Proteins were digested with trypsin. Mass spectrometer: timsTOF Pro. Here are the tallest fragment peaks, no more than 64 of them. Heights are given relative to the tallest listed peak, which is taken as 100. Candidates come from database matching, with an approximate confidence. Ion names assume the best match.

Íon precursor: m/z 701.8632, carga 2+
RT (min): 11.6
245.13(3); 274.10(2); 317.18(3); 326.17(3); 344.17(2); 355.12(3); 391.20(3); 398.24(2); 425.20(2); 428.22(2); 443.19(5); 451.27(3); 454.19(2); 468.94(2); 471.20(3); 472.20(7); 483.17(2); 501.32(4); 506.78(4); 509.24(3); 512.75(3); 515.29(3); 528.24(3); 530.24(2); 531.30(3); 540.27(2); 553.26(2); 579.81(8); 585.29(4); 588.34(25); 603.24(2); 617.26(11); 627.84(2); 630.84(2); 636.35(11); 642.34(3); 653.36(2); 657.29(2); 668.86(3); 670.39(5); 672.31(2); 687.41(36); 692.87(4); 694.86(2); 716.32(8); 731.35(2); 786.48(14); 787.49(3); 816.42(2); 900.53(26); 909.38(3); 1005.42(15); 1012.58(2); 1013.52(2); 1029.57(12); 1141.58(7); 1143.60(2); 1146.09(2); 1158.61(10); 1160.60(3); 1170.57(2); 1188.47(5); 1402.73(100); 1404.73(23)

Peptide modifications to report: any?
No.

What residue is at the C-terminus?
Residue: arginine (R).

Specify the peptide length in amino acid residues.
12 residues long.

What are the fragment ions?
501.32 [y_4] | 588.34 [y_5] | 687.41 [y_6] | 786.48 [y_7] | 900.53 [y_8] | 1029.57 [y_9] | 515.29 [y_9++] | 1158.61 [y_10] | 579.81 [y_10++] | 636.35 [y_11++] | 245.13 [b_2] | 617.26 [b_5] | 716.32 [b_6] | 670.39 [y_6-NH3] | 506.78 [y_9-NH3++] | 1141.58 [y_10-NH3] | 627.84 [y_11-NH3++] | 692.87 [p-H2O++] | 1402.73 [p] | 472.20 [EENV internal]

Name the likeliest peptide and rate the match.
MLEENVVSTKPR
How sure: very high, 99%

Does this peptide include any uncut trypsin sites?
No, none.